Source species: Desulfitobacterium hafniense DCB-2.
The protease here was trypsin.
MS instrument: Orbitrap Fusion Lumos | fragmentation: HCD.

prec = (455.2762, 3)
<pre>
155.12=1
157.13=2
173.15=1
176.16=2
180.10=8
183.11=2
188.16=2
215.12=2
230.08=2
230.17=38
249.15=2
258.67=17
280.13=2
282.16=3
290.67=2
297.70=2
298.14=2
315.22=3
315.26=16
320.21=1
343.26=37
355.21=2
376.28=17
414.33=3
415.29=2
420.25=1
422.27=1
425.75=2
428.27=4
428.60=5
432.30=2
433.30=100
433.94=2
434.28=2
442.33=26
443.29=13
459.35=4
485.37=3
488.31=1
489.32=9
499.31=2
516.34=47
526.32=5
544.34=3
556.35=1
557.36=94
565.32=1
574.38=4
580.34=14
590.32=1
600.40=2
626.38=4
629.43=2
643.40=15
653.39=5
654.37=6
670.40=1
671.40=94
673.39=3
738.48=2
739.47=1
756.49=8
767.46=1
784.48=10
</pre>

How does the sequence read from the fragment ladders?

Precursor at m/z 455.2762 and 3+, hence neutral mass 1362.807 Da.

With water plus a proton (19.018) as the starting point, the y ladder from the C-terminus reads:
y1 376.28: +357.26 = K(+229.16)
y2 433.30: +57.02 = G
y3 580.34: +147.04 = M(+15.99)
Step from the final y ion to the whole peptide (MH+): 783.47 = an unassigned stretch

b ladder, starting at 1.007 for a proton, read from the N-terminus:
b1 343.26: +342.25 = L/I with the terminal +229.16
b2 442.33: +99.07 = V
b3 557.36: +115.03 = D
b4 671.40: +114.04 = N
b5 784.48: +113.08 = L/I
Spacing between the final b ion and MH+ minus water: 561.32 = an unassigned stretch

The matching peptide is (+229.16)-IVDNLM(+15.99)GK(+229.16); 1362.795 Da is its calculated mass. These steps cannot tell L from I.

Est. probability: 99%
Ion assignments: 230.08 -> internal-DN, 230.17 -> whole tag, 258.67 -> y3-CH4SO^2+, 282.16 -> y3-NH3^2+, 290.67 -> y3^2+, 315.26 -> a1, 343.26 -> b1, 376.28 -> y1, 414.33 -> a2, 415.29 -> y2-H2O, 433.30 -> y2, 433.94 -> precursor-CH4SO^3+, 434.28 -> precursor-CH4SO^3+ isotope, 442.33 -> b2, 516.34 -> y3-CH4SO, 557.36 -> b3, 580.34 -> y3, 629.43 -> y4-CH4SO, 643.40 -> a4, 653.39 -> b4-H2O, 654.37 -> b4-NH3, 671.40 -> b4, 756.49 -> a5, 767.46 -> b5-NH3, 784.48 -> b5